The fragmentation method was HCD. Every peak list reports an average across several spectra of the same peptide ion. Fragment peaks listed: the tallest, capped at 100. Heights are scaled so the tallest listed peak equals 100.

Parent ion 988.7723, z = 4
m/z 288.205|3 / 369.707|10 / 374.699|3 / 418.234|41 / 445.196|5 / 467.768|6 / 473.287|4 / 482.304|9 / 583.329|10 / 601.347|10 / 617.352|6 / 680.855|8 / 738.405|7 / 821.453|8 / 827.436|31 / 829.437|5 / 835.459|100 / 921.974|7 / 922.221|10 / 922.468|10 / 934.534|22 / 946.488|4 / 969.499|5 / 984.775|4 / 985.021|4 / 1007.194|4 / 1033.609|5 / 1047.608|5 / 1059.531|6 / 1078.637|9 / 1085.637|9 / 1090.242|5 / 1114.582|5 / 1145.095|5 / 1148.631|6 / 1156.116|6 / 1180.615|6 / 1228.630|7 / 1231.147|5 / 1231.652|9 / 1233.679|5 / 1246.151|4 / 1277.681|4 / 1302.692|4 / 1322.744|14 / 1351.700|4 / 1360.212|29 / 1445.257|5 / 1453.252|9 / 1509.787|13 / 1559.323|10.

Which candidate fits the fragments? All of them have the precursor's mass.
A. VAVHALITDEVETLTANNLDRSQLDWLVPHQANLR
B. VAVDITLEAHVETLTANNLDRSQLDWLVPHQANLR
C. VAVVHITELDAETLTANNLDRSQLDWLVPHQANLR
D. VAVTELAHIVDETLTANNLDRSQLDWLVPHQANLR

D; VAVTELAHIVDETLTANNLDRSQLDWLVPHQANLR.

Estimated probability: 0.99
Peak assignments:
288.21: y2
369.71: y6++
418.23: y7++
445.20: VDET internal
467.77: b9++
473.29: y4
601.35: y5
617.35: y10++
680.86: b13-H2O++
738.41: y6
821.45: b8
835.46: y7
934.53: b9
946.49: b18++
1033.61: b10
1047.61: y9
1090.24: y28+++
1145.10: y19++
1148.63: b11
1180.62: y20++
1231.15: y21++
1231.65: y21++ isotope
1233.68: y10
1246.15: b23++
1277.68: b12
1302.69: b24++
1351.70: b25-NH3++
1360.21: b25++
1453.25: b26++
1509.79: b27++
1559.32: b28++